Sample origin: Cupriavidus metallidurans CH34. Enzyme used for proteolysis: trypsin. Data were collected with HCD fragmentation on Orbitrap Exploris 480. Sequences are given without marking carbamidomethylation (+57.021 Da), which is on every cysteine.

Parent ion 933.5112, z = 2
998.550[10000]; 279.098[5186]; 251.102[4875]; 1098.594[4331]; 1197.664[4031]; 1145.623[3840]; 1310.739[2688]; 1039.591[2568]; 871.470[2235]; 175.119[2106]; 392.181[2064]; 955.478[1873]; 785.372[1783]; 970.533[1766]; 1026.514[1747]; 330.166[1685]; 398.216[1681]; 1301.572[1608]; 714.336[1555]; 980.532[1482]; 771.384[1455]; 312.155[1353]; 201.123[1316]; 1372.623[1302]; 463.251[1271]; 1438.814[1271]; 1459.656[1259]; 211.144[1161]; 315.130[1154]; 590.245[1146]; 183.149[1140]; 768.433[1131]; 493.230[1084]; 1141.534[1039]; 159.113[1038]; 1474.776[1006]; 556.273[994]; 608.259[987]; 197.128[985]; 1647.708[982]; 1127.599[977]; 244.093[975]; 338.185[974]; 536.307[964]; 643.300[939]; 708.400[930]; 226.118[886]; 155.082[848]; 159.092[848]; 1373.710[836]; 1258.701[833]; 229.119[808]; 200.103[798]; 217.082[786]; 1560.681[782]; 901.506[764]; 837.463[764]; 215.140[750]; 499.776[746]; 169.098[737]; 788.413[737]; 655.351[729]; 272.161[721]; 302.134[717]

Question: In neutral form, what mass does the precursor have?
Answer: That works out to 1865.008 Da: (m/z − 1.00728) × 2.

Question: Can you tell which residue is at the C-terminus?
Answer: Residue: arginine (R).

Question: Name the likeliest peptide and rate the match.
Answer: {"IDAGAQLVQVYSGLIYR": "99%"}

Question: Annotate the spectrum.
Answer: 175.119: y1; 338.185: y2; 708.400: y6; 871.470: y7; 970.533: y8; 1098.594: y9; 1197.664: y10; 1310.739: y11; 1438.814: y12; 229.119: b2; 556.273: b6; 768.433: b8; 201.123: a2; 272.161: a3; 200.103: internal AGA; 244.093: internal DAG; 315.130: internal DAGA
Probable co-eluting peptide: FLHLSGISLAISTSACDAGLAAMEHAR (3+), giving 398.216: b3; 643.300: y5; 714.336: y6; 785.372: y7; 955.478: y9; 1026.514: y10; 1039.591: b10; 1301.572: y12; 1560.681: y15